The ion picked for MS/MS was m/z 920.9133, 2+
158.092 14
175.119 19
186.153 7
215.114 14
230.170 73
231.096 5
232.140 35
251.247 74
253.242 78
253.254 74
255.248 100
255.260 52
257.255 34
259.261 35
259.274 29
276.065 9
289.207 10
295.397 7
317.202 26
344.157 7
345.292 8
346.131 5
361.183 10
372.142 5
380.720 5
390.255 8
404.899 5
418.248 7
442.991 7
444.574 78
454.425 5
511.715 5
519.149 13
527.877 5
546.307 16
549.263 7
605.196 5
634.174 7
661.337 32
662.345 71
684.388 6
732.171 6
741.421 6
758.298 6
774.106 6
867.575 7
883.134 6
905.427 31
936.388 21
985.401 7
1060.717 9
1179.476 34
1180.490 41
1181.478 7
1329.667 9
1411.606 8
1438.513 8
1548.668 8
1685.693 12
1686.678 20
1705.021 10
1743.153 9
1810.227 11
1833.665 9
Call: [TMT6plex]-STQDC[Carbamidomethyl]DQDISTEGR (99%)
Modifications: a TMT 6/10/11-plex tag on the N-terminus and carbamidomethylation on C5 | Calculated monoisotopic mass: 1839.8108 Da | Precursor error: +0.7 ppm
Ions assigned:
y1-NH3 158.092
y1 175.119
y2-NH3 215.114
tag ion 230.170
y2 232.140
a1 289.207
b1 317.202
y3-NH3 344.157
y3 361.183
a2 390.255
b2 418.248
internal QDC[Carbamidomethyl]D 519.149
b3 546.307
y5 549.263
b4 661.337
y6 662.345
y8 905.427
b6 936.388
b8 1179.476
y10 1180.490

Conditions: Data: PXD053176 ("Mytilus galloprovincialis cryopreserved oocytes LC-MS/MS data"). The sample material stems from Mytilus galloprovincialis. The study tests how two cryoprotectants, dimethyl sulfoxide and ethylene glycol, affect Mediterranean mussel oocytes, either alone with flash freezing or followed by monitored slow freezing, against seawater controls. Oocytes from four females were split into five treatments. The 20 samples were TMT-labelled and pooled, so each run holds a mix of conditions. Conditions of this sample: material: oocytes; multiplexed conditions: seawater control, DMSO 1.5 M, ethylene glycol 1.5 M, each cryoprotectant with flash freezing or monitored slow freezing; fraction: 1. Digestion was done with trypsin. The experiment used LTQ Orbitrap Elite as its mass spectrometer.